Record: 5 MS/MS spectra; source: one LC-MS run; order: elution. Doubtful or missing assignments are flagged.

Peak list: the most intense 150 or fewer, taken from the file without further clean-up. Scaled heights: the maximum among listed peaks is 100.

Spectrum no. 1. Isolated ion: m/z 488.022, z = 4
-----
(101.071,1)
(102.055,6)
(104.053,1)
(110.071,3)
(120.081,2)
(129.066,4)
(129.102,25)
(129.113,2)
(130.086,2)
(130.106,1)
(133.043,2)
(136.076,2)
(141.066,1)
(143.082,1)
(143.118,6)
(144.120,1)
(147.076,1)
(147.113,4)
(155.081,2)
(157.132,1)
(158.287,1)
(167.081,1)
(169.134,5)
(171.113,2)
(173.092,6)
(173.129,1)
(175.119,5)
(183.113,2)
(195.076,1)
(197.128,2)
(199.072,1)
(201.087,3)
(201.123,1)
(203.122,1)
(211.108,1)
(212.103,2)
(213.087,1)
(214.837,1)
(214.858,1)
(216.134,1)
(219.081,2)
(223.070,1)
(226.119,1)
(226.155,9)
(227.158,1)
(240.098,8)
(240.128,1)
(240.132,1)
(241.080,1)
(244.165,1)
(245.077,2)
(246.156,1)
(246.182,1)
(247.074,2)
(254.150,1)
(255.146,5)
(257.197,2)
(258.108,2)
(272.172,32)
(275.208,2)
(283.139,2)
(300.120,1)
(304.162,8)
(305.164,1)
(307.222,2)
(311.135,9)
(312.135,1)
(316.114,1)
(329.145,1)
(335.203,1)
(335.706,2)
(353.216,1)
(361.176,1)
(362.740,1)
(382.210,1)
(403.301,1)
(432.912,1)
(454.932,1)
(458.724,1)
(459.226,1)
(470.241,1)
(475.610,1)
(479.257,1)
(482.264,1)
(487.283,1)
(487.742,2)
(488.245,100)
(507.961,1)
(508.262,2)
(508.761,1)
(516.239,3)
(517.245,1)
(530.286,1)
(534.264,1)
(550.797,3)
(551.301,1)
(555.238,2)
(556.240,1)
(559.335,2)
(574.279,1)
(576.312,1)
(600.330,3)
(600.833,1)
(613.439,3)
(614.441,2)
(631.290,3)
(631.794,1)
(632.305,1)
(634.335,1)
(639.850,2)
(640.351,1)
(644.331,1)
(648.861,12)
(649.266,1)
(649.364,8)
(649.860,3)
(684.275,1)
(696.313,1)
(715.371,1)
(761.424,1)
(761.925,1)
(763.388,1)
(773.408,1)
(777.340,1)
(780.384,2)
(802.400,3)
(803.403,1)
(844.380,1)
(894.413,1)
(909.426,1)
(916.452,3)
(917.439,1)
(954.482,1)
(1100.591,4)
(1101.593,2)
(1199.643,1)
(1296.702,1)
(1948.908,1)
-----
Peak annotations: nothing assigned
Putative peptide: not identified

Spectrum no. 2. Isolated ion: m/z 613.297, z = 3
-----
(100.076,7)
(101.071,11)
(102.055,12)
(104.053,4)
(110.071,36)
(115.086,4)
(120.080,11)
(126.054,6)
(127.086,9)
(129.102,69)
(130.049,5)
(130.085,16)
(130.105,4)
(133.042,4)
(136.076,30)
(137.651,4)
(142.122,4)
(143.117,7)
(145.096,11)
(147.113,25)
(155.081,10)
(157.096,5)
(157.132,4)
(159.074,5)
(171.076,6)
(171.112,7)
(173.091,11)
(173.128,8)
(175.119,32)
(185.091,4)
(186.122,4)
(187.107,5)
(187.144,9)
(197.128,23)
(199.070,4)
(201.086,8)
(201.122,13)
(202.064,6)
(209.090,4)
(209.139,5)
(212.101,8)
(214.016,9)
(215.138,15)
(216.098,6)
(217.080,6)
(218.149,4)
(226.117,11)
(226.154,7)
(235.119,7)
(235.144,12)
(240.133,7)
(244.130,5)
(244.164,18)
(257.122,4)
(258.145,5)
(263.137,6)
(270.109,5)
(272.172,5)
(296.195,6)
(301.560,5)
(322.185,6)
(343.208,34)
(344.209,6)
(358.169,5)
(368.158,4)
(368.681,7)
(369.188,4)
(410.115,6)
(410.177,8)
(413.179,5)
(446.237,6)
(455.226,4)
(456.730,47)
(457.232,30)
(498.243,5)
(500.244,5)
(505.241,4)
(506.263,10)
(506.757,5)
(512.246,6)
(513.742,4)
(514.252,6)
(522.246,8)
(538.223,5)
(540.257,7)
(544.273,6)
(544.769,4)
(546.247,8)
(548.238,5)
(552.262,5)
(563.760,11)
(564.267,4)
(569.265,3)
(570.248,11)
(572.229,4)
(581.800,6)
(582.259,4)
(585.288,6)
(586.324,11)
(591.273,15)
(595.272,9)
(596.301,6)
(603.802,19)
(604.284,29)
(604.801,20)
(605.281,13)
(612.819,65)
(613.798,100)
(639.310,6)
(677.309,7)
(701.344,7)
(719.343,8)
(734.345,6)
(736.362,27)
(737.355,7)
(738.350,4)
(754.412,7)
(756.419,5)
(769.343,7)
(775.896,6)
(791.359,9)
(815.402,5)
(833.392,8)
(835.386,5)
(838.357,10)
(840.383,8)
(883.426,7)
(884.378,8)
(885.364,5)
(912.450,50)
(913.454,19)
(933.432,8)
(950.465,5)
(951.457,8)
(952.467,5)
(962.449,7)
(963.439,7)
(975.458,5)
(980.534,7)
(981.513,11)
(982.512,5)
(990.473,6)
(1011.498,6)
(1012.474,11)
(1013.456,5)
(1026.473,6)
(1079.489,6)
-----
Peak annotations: nothing assigned
Putative peptide: no confident match

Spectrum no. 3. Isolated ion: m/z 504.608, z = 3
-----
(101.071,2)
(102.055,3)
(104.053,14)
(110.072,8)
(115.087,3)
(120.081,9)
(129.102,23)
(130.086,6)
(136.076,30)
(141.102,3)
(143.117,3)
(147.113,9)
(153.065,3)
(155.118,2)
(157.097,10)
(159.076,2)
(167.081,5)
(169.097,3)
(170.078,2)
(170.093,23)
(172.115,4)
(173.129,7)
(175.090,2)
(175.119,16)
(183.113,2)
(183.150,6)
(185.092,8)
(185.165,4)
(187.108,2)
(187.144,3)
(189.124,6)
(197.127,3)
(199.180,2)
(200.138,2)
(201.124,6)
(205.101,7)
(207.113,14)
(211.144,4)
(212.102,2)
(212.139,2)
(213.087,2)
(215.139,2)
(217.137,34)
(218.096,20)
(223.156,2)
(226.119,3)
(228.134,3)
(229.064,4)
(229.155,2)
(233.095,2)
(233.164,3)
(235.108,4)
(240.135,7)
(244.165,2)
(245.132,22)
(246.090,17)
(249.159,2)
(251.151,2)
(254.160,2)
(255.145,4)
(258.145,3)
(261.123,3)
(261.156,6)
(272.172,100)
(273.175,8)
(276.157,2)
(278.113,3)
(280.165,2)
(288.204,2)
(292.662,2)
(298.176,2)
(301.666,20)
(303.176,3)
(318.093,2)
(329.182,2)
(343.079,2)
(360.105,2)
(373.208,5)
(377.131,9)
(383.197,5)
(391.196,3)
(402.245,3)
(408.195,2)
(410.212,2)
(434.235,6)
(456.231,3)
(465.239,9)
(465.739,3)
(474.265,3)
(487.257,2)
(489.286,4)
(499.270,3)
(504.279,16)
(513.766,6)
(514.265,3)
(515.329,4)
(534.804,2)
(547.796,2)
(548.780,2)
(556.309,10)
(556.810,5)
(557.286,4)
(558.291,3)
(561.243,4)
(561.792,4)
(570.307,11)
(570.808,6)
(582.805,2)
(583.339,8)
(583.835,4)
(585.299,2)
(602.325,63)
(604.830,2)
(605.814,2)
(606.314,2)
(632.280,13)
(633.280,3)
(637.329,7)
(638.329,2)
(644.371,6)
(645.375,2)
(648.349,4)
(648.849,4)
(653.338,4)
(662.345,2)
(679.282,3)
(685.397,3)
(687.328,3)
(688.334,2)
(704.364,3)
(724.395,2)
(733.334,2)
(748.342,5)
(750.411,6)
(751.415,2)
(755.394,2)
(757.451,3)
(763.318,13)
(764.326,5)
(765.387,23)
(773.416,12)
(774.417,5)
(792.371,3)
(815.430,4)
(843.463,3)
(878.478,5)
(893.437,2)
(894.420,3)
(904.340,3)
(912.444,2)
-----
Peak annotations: nothing assigned
Putative peptide: unassigned

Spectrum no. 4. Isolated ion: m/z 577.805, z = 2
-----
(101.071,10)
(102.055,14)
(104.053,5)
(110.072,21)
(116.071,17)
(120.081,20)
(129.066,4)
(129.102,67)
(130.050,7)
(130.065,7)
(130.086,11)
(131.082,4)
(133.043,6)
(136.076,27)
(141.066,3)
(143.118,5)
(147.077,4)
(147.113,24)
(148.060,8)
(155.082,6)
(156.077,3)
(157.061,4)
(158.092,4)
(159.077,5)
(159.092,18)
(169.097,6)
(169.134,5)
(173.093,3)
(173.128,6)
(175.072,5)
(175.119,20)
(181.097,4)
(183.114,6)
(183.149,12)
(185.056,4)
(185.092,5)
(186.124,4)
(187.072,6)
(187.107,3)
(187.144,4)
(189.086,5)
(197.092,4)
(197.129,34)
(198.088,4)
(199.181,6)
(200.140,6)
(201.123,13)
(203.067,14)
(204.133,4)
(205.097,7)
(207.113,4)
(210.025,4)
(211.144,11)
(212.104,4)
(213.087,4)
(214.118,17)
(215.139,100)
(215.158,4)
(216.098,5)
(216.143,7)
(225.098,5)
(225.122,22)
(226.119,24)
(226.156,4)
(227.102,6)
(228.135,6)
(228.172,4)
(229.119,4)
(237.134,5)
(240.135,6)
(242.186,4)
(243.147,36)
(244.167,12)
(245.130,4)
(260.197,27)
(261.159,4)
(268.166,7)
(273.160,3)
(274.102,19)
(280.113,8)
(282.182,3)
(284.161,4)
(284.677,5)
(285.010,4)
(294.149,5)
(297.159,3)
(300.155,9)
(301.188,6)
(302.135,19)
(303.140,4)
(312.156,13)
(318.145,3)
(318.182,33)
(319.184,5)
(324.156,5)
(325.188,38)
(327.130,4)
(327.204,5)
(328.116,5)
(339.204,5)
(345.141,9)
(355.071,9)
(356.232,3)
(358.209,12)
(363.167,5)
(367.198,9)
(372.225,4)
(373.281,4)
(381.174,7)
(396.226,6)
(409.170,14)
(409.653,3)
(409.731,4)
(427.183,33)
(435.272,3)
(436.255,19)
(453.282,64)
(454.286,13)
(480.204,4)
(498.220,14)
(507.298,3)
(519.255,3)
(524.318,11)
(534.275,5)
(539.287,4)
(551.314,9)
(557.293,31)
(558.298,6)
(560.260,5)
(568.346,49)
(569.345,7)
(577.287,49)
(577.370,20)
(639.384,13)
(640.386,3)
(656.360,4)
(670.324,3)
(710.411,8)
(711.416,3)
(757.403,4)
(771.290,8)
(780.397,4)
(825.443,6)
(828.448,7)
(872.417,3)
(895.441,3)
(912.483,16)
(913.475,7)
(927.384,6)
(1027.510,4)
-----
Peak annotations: nothing assigned
Putative peptide: none found

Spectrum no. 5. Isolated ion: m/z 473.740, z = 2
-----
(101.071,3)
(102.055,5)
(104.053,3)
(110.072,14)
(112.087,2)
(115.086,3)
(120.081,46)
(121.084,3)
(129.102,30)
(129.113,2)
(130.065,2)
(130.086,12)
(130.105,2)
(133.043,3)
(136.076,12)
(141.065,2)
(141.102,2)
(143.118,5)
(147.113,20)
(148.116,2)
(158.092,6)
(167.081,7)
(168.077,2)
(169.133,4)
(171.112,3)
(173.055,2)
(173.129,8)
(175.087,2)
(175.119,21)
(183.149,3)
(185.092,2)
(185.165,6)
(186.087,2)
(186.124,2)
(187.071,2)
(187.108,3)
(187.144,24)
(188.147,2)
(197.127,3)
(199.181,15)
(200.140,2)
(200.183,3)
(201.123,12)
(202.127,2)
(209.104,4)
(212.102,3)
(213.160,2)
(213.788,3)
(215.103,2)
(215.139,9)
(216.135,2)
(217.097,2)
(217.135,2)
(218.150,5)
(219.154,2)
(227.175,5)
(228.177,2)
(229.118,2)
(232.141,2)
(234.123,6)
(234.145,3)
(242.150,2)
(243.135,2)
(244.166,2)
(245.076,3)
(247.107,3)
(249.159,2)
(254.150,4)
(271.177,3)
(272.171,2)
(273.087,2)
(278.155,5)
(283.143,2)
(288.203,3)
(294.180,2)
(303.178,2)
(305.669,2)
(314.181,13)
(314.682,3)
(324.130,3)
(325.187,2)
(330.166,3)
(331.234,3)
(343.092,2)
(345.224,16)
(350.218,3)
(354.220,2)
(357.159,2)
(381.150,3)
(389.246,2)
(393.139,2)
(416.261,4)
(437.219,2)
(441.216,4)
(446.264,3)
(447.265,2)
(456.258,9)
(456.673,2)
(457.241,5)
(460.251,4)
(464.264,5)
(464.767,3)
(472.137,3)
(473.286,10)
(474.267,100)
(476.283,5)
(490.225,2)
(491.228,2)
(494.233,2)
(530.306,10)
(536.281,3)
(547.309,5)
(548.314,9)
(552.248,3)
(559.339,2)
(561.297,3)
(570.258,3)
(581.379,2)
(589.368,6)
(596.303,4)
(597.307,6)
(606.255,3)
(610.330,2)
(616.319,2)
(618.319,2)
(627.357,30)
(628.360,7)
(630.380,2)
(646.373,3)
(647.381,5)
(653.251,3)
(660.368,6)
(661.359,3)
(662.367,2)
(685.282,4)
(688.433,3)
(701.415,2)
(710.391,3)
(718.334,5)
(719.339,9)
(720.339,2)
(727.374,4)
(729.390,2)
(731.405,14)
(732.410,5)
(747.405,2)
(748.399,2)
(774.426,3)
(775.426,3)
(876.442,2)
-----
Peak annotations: 175.12 = y1, 303.18 = y2, 416.26 = y3, 530.31 = y4, 627.36 = y5, 314.18 = y5++, 774.43 = y6, 173.06 = b2, 158.09 = y1-NH3, 610.33 = y5-NH3, 305.67 = y5-NH3++, 325.19 = PNL internal, 101.07 = imm Q, 112.09 = imm R-NH3, 120.08 = imm F, 129.11 = imm R, 121.08 = imm F isotope, 314.68 = y5++ isotope, 628.36 = y5 isotope
Putative peptide: GDFPNLQR (prob. 80%)

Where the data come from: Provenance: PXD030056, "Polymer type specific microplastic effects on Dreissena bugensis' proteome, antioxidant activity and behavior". The sample was prepared from Dreissena rostriformis bugensis. The sample: material: digestive gland. Digestion protease: trypsin. What were the spectra measured on? Q Exactive HF-X.